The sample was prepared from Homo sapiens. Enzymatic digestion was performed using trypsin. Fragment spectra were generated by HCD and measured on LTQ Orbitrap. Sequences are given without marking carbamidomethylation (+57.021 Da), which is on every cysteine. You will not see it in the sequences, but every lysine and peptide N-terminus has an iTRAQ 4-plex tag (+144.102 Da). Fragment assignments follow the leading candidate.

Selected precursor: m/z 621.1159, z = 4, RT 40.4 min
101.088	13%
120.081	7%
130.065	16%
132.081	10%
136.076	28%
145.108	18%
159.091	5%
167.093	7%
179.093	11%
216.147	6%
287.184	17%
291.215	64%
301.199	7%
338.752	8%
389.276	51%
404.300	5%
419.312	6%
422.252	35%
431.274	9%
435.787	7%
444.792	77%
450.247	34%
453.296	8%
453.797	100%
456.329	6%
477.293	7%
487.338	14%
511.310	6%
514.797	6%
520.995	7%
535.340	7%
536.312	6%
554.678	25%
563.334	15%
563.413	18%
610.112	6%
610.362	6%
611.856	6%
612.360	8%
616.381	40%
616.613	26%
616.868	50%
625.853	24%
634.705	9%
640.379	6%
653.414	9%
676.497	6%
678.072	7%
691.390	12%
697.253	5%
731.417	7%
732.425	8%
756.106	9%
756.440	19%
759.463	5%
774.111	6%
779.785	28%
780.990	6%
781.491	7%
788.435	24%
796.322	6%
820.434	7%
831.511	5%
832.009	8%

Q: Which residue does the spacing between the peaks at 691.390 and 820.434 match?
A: The gap is 129.044, which matches glutamate (E), residue mass 129.043.

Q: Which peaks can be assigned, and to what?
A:
- 136.08: Y immonium
- 145.11: cleaved tag
- 216.15: b1
- 287.18: b2
- 291.22: y1
- 338.75: y3^2
- 389.28: y4^2
- 422.25: a3
- 431.27: TGK internal
- 444.79: y5-H2O^2
- 450.25: b3
- 453.80: y5^2
- 487.34: TLK internal
- 511.31: y6^2
- 521.00: y10^3
- 535.34: a4
- 554.68: y11^3
- 563.33: b4
- 563.41: y2
- 616.38: y8^2
- 616.61: prec-H2O^4
- 616.87: prec-H2O^4 iso1
- 625.85: b9^2
- 640.38: y13^3
- 676.50: y3
- 678.07: y14^3
- 691.39: b5
- 732.43: y15^3
- 756.11: y16^3
- 756.44: y16^3 iso1
- 780.99: y10^2
- 781.49: y10^2 iso1
- 788.44: b12^2
- 820.43: b6
- 831.51: y11^2
- 832.01: y11^2 iso1

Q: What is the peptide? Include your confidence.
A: AAYLQETGKPLDETLKK
Reliability: 99%

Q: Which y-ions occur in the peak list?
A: y1, y2, y3, y4, y5, y6, y8, y10, y11, y13, y14, y15 and y16.

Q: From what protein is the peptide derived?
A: Annexin A1 (ANXA1, P04083), residues 82 to 98.